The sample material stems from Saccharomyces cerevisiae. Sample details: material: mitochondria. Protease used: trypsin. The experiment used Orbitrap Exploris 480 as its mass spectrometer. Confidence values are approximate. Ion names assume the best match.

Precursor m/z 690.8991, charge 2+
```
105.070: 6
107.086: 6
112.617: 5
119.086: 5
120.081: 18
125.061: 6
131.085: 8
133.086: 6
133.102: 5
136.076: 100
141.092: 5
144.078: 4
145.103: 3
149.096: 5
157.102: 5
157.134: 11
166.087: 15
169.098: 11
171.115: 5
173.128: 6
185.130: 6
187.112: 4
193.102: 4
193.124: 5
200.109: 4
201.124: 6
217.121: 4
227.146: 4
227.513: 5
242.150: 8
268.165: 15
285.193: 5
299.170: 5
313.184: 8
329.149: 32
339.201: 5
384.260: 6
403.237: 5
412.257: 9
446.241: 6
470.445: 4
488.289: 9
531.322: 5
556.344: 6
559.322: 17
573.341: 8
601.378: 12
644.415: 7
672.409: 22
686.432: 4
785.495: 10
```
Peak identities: immonium Y at 136.076 | y(2) at 329.149 | b(7) at 672.409 | immonium F at 120.081 | b(6) at 559.322 | internal-PAV at 268.165 | y(1) at 166.087 | internal-PA at 169.098 | a(2) at 157.134 | b(8) at 785.495 | b(5) at 412.257 | b(3) at 242.150 | b(4) at 313.184 | a(7) at 644.415 | b(2) at 185.130 | a(5) at 384.260 | a(4) at 285.193 | internal-IG at 171.115
Potential peptides:
1) AIGAVFILPAVYF	99%
Modifications: none | Theoretical neutral mass: 1379.7853 Da | Mass error: -1.2 ppm | Share of listed intensity explained: 63% | Bond coverage: 9 of 12 | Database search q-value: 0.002 | Taxon: Saccharomyces cerevisiae | Specificity: one end was not made by the enzyme